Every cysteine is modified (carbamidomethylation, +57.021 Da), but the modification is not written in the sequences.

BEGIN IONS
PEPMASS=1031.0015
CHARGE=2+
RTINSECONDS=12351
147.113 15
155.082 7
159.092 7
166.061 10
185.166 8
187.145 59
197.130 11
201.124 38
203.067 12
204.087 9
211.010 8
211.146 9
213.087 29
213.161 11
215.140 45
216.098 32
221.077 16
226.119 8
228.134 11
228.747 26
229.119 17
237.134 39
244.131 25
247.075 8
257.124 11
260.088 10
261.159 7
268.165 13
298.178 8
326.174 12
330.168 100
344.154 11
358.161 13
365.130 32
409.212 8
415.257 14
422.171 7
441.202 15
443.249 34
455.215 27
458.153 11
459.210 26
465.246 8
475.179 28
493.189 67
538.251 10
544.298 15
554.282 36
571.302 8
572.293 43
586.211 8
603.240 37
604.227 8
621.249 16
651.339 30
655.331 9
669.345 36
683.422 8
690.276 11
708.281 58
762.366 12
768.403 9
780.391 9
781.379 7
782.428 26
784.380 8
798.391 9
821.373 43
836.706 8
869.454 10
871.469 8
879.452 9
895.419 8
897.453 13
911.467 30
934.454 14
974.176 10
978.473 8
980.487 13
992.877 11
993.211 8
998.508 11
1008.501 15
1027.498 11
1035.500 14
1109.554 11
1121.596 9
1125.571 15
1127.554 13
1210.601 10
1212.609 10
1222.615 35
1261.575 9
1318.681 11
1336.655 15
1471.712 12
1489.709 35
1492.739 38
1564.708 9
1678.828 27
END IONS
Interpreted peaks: 221.077 y2, 365.130 y4, 493.189 y5, 621.249 y6, 708.281 y7, 821.373 y8, 934.454 y9, 1035.500 y10, 1489.709 y14, 215.140 b2, 330.168 b3, 443.249 b4, 572.293 b5, 669.345 b6, 784.380 b7, 897.453 b8, 1127.554 b10, 203.067 y2-H2O, 260.088 y3-H2O, 475.179 y5-H2O, 603.240 y6-H2O, 604.227 y6-NH3, 690.276 y7-H2O, 1471.712 y14-H2O, 197.130 b2-H2O, 554.282 b5-H2O, 651.339 b6-H2O, 879.452 b8-H2O, 1008.501 b9-H2O, 1109.554 b10-H2O, 1222.615 b11-H2O, 1678.828 b15-H2O, 187.145 a2, 415.257 a4, 544.298 a5, 201.124 int. LS, 213.087 int. PD, 216.098 int. SQ, 229.119 int. ID, 257.124 int. QQ, 326.174 int. PDI, 358.161 int. DIE, 455.215 int. DIEP, 459.210 int. DIET
Hits:
  TIDIEPDIETLLSQQSGN(+0.98)S (0.98)
Modifications: deamidation on N18; Calculated monoisotopic mass: 2059.9797 Da; Precursor error: +4.2 ppm; Backbone bonds with an ion: 15 of 18; Source protein: Glutathione peroxidase 1 (Gpx1, P11352); Position in protein: 183-201; Protein's organism: Mus musculus; Observed mass: 2059.988 Da

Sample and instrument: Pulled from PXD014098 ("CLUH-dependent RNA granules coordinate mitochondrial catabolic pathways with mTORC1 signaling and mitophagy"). This one is from Mus musculus. Sample conditions: material: primary hepatocytes; genotype: liver-specific Cluh knockout. Protein cleavage by trypsin. The mass spectrometer used was Q Exactive, with HCD as the fragmentation method.